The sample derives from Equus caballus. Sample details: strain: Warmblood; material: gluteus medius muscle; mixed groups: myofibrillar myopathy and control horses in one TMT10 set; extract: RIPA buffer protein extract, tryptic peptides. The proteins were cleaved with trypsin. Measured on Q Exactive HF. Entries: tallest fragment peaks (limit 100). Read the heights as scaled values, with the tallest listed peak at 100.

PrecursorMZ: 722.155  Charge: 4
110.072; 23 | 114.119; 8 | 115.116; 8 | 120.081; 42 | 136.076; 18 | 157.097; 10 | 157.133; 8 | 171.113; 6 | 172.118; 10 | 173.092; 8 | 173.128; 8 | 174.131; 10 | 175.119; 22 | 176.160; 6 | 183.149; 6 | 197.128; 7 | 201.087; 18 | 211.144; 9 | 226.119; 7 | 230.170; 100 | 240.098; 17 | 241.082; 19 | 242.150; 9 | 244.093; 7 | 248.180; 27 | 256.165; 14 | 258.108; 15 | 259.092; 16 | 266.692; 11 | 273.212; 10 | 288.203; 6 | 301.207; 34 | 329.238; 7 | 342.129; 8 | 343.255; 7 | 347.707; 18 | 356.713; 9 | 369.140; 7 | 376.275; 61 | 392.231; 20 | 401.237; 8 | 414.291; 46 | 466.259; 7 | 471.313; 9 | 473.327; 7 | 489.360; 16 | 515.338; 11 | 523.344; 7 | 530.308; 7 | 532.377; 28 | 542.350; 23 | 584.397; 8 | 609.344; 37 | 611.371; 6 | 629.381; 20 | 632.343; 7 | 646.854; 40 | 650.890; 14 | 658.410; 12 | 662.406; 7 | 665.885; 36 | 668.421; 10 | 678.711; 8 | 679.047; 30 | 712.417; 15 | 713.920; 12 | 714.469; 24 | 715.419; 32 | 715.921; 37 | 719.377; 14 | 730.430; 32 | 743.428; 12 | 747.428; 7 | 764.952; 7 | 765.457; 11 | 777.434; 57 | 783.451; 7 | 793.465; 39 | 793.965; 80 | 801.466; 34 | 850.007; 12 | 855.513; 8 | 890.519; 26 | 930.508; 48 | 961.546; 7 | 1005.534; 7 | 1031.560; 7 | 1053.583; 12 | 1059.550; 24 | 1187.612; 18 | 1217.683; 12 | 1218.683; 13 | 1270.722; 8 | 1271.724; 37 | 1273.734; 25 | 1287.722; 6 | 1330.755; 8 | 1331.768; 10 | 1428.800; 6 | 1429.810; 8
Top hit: [TMT6plex]-ALQSTAEEQLGVVLGTVQGQDK[TMT6plex]R 0.99
Bond coverage: 17 of 22
Protein: Atypical kinase COQ8A, mitochondrial (COQ8A, A0A9L0SB36)
Location: 79-101
Protein's organism: Equus caballus
Observed mass: 2884.591 Da
Fragment assignments:
y1: 175.119
tag ion: 230.170
internal GVV: 256.165
y2(2+): 266.692
a1: 273.212
b1: 301.207
b2: 414.291
y7(2+): 530.308
y2: 532.377
b3: 542.350
y9(2+): 609.344
b4-H2O: 611.371
b4: 629.381
y10(2+): 665.885
b5-H2O: 712.417
y11(2+): 715.419
y11(2+)+i: 715.921
b5: 730.430
y12(2+): 764.952
y12(2+)+i: 765.457
b6-H2O: 783.451
y13(2+): 793.465
b6: 801.466
y14(2+): 850.007
b7: 930.508
a8: 1031.560
b8: 1059.550
b9: 1187.612
y9: 1217.683
y9+i: 1218.683
y10: 1330.755
y10+i: 1331.768